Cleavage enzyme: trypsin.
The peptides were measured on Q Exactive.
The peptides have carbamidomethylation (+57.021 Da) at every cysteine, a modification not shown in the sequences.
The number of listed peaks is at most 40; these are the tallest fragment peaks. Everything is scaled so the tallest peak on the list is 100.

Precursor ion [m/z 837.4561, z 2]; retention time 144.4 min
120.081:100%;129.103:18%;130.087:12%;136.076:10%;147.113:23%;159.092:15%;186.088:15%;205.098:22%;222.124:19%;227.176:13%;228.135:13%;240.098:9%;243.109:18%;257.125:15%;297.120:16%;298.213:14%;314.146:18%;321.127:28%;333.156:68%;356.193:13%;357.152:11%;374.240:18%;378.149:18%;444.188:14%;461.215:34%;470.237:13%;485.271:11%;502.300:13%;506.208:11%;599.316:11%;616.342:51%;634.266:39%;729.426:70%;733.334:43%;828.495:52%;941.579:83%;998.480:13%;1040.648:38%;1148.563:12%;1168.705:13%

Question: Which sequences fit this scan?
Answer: (ac)-MFGQQVLVLNQNIK
Confidence: 0.99

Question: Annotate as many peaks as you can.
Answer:
  120.081 Imm-F
  129.103 y1-H2O
  130.087 y1-NH3
  147.113 y1
  186.088 GQ internal
  205.098 FG internal
  228.135 QV internal
  243.109 NQ internal
  257.125 QQ internal
  314.146 GQQ internal
  321.127 b2
  333.156 FGQ internal
  356.193 QQV internal
  357.152 NQN internal
  374.240 y3
  378.149 b3
  461.215 FGQQ internal
  470.237 LNQN internal
  485.271 y4-NH3
  502.300 y4
  506.208 b4
  599.316 y5-NH3
  616.342 y5
  634.266 b5
  729.426 y6
  733.334 b6
  828.495 y7
  941.579 y8
  1040.648 y9
  1168.705 y10

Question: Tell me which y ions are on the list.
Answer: y1, y3, y4, y5, y6, y7, y8, y9 and y10.

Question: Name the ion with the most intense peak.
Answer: mz=120.081; ion=Imm-F; description=the immonium ion of phenylalanine

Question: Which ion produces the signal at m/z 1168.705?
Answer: That's y10 at m/z 1168.705, in other words the last 10 residues (QVLVLNQNIK), charge 1+.

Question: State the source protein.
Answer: T-complex protein 1 subunit gamma (cct3, A0A8P4GF24), residues 1 to 14.